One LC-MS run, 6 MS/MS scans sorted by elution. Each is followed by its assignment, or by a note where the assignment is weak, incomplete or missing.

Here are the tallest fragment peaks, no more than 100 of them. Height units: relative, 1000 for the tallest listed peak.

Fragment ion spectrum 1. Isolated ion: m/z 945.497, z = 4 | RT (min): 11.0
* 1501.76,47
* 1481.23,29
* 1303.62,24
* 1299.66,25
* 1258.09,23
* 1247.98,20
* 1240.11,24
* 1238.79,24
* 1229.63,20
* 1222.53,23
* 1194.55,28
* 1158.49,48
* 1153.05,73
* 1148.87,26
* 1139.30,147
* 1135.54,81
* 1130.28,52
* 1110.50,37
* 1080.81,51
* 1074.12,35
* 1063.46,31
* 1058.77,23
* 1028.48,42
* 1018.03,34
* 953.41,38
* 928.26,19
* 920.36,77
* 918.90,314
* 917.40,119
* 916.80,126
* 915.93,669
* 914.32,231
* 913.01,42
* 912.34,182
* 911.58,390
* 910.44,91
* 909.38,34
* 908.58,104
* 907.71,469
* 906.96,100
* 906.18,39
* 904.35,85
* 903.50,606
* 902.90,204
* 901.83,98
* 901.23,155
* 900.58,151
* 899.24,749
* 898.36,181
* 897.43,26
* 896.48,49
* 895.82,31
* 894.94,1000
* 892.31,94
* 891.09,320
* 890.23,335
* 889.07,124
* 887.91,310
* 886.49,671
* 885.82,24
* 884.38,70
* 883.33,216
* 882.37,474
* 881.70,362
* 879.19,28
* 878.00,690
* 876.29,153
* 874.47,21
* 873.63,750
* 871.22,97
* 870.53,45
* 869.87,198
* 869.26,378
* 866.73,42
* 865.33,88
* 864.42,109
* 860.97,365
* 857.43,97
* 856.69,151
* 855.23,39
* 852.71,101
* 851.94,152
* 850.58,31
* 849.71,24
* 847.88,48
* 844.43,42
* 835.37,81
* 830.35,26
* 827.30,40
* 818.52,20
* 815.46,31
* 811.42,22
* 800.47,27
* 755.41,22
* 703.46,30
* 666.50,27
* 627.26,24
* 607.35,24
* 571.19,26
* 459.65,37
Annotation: none made
Candidates: unassigned

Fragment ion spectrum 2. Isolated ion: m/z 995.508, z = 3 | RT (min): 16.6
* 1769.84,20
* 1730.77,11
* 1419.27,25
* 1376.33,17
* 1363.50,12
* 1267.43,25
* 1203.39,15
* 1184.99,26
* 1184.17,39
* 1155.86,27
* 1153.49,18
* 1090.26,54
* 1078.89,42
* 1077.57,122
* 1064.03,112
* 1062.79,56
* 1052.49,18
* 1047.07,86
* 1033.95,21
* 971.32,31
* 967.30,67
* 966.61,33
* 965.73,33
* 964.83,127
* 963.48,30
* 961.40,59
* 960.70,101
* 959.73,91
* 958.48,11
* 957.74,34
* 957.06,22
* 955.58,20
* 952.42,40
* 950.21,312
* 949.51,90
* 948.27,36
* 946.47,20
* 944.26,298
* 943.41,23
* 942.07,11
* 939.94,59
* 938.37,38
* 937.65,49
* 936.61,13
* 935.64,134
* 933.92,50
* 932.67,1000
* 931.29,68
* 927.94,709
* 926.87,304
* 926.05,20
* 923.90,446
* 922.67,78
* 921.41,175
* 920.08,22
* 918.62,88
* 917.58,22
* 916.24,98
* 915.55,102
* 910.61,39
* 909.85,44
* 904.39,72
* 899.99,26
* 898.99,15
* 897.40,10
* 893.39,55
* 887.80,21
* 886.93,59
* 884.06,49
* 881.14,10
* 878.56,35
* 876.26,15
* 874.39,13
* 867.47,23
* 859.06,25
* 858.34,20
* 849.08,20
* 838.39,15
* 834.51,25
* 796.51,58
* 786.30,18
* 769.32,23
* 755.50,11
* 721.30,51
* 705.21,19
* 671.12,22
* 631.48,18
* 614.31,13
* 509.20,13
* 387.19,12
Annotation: none made
Candidates: not identified

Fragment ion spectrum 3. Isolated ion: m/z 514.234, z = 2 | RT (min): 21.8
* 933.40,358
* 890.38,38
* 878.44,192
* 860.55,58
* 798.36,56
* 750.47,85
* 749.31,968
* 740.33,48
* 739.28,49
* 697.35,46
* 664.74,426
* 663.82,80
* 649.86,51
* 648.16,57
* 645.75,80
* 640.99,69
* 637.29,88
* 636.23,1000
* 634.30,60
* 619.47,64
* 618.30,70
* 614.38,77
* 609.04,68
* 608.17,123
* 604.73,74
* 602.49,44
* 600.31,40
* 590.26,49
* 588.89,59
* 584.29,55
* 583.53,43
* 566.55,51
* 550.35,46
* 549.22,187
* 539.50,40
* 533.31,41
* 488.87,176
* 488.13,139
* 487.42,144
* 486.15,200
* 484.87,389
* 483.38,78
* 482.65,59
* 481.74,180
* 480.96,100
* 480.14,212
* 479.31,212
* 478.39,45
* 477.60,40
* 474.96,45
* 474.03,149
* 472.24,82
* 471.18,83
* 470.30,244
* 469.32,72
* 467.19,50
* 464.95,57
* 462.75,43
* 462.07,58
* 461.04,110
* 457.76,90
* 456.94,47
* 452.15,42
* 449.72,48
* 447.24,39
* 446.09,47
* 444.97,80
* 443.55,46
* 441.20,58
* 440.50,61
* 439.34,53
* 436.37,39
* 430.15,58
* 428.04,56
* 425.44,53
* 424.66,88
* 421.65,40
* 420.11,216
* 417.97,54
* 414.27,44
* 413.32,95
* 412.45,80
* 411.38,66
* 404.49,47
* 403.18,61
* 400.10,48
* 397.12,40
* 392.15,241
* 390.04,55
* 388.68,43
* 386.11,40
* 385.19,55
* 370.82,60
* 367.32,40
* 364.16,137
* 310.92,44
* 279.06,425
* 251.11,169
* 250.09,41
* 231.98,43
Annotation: none made
Candidates: no peptide assigned

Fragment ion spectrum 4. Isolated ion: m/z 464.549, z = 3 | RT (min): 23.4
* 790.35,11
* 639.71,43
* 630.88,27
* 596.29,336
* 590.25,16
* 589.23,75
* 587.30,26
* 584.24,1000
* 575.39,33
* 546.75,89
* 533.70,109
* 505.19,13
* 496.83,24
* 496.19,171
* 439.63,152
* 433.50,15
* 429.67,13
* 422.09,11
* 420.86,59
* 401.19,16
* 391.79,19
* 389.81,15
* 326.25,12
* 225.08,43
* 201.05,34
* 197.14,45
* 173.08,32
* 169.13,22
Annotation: none made
Candidates: no confident match

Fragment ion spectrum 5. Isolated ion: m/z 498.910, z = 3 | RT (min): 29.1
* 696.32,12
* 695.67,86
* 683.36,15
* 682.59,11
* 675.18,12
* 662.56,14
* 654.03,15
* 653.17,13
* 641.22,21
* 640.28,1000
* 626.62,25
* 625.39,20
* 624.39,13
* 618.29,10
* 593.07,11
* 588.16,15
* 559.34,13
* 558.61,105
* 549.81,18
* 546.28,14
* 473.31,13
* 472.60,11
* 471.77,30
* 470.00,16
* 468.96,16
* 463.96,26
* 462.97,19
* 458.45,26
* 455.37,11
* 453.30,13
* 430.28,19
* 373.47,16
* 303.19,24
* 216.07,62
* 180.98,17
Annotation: 303.19 [y2 +KR], 640.28 [y10^2], 216.07 [b2 +SK], 695.67 [y11-H2O^2 or y11-NH3^2]
Candidates:
1) SKQQC(+57.02)VQDSMKR | 0.45
2) something unlisted | 0.55

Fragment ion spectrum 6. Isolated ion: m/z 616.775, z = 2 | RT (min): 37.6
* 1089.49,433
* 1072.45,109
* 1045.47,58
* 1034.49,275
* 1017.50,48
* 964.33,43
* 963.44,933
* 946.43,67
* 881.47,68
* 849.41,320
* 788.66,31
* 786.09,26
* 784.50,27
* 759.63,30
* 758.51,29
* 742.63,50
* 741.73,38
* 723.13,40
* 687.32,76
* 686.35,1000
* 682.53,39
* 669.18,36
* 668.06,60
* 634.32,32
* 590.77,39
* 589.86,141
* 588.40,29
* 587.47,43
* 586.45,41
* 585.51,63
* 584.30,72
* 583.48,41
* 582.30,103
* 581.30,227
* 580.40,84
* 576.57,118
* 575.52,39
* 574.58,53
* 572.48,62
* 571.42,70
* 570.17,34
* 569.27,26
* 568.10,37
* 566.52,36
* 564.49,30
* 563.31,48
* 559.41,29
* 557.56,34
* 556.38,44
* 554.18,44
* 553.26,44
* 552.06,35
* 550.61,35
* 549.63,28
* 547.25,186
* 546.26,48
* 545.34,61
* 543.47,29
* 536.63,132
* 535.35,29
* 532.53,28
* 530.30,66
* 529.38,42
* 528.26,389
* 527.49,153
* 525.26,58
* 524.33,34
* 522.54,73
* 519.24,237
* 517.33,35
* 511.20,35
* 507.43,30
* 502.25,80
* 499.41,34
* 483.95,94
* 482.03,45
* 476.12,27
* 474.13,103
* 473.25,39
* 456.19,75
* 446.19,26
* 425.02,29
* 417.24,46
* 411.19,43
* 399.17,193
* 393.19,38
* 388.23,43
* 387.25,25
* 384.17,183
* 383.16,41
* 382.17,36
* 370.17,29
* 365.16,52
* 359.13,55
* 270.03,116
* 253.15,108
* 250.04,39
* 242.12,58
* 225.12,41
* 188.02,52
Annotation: none made
Candidates: unknown

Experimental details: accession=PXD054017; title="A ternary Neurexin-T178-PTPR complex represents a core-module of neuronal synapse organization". The study covers Mus musculus and Rattus norvegicus. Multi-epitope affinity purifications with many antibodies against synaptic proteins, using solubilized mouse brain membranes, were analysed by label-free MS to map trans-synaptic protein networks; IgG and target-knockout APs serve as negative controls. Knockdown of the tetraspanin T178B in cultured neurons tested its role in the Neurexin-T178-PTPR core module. Sample details: material: brain membrane fraction; treatment: affinity purification with anti-NXPH3; method: Orbitrap Elite, CID top10. The proteins were cleaved with trypsin. Fragmentation method: CID. The fragment scans are low resolution (about ±0.5 m/z).